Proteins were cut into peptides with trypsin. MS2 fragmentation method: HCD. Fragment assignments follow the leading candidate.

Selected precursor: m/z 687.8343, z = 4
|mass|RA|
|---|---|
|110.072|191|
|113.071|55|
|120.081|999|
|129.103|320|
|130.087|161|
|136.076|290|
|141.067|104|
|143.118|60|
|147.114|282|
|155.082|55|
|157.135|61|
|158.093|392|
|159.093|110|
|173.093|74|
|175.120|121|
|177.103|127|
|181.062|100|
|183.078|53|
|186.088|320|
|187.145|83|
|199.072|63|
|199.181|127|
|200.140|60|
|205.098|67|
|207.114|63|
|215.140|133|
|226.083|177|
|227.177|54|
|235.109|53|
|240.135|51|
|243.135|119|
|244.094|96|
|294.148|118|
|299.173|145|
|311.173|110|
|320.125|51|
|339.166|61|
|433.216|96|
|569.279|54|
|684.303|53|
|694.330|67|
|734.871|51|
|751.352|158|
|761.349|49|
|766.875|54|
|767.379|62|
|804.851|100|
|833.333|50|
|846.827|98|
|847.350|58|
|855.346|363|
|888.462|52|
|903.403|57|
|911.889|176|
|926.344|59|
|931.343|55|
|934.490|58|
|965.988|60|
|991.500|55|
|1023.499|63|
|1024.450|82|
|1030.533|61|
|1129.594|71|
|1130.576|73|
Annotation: {"147.114": "y1", "294.148": "y2", "569.279": "y4", "684.303": "y5", "766.875": "y13++", "965.988": "y17++", "1023.499": "y18++", "186.088": "b2", "299.173": "b3", "129.103": "y1-H2O", "130.087": "y1-NH3", "734.871": "y13-CH4SO++", "991.500": "y18-CH4SO++", "158.093": "a2", "177.103": "int GF-CO", "199.181": "int LI-CO", "205.098": "int GF", "215.140": "int IE-CO", "227.177": "int LI", "243.135": "int IE", "244.094": "int DQ", "320.125": "int GFD", "110.072": "Imm-H", "120.081": "Imm-F", "136.076": "Imm-Y", "767.379": "y13++ isotope"}
Peptide call: NAIEAGFDGVEIHGAHGYLIDQFM[Oxidation]K
Match confidence: 0.90
PTMs: oxidation on M24
Molecular formula: C123H182N32O38S
Monoisotopic mass: 2747.3014 Da
Precursor mass error: +2.5 ppm
Backbone bonds with an ion: 9 of 24